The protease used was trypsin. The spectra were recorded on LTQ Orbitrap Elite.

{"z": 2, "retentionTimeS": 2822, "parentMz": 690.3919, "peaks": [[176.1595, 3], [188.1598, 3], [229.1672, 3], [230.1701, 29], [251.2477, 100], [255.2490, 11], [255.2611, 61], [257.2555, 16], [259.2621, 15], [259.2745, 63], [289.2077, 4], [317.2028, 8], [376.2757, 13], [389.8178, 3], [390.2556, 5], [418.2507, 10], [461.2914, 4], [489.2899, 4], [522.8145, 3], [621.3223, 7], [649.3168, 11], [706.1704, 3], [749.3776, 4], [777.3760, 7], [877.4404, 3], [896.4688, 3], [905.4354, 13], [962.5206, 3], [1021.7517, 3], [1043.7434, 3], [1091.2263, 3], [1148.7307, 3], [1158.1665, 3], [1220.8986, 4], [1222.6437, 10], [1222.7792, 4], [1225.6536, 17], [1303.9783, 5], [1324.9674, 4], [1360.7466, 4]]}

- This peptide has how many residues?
  The peptide is 8 residues long.

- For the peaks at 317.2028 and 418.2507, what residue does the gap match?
  Observed 101.0479, residue mass 101.0477, matched to threonine (T).

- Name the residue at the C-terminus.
  Lysine (K).

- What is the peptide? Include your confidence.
  (tmt)-STAC(cam)QQVK(tmt)
Confidence: secure
Close rivals: none

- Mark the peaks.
  230.1701: cleaved tag | 289.2077: a1 | 317.2028: b1 | 376.2757: y1 | 390.2556: a2 | 418.2507: b2 | 461.2914: a3 | 489.2899: b3 | 621.3223: a4 | 649.3168: b4 | 749.3776: a5 | 777.3760: b5 | 877.4404: a6 | 905.4354: b6 | 962.5206: y6

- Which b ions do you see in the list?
  b1, b2, b3, b4, b5 and b6.

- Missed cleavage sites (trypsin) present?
  Count: 0.

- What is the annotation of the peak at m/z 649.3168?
  m/z 649.3168 represents b4, namely the first 4 residues (STAC), charge 1+.